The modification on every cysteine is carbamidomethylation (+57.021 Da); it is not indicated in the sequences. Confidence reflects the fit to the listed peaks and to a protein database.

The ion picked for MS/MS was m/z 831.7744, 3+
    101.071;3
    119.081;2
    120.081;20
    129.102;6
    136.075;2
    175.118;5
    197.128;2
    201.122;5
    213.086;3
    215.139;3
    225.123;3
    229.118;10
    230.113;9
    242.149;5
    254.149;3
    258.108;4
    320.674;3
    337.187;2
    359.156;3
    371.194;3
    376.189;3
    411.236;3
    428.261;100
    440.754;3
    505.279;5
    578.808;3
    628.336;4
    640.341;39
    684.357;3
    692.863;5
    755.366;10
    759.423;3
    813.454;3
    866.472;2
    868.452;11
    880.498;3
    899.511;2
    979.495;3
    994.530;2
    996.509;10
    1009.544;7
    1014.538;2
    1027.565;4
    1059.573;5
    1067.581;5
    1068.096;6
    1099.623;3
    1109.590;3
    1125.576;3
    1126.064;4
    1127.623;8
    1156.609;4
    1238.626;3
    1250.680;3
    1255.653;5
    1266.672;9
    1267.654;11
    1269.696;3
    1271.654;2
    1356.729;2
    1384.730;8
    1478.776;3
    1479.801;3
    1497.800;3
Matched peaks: 175.118 y1 +R; 428.261 y4 +PGV; 640.341 y6 +PD; 320.674 y6^2; 755.366 y7 +D; 868.452 y8 +L; 996.509 y9 +Q; 1109.590 y10 +L; 1238.626 y11 +E; 1479.801 y13 +LQ; 1059.573 y19^2; 229.118 b2 +LD; 376.189 b3 +F; 813.454 b7; 1014.538 b9 +NS; 1127.623 b10 +L; 628.336 b11^2 +Q; 1384.730 b12 +E; 692.863 b12^2; 1497.800 b13 +L; 411.236 y4-NH3; 979.495 y9-NH3; 684.357 b12-NH3^2; 201.122 a2; 1099.623 a10; 1356.729 a12; 213.086 int(DP); 230.113 int(QE-CO); 242.149 int(LQ); 254.149 int(PGV); 258.108 int(QE); 371.194 int(LQE); 101.071 immonium Q; 120.081 immonium F
Peptide: LDFPALRNSLQELQLDPDPGVR
Match confidence: 0.99
PTMs: none; Calculated monoisotopic mass: 2492.3023 Da; Intensity explained: 72%; Cleavages seen: 13 of 21; Order not shown by the fragments: L1-D2, P4-R7, N8-S9, P17-D18, P19-V21

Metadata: Experimental condition: run type: standard. Tandem mass spectra were obtained by HCD. Origin: chemical peptide synthesis.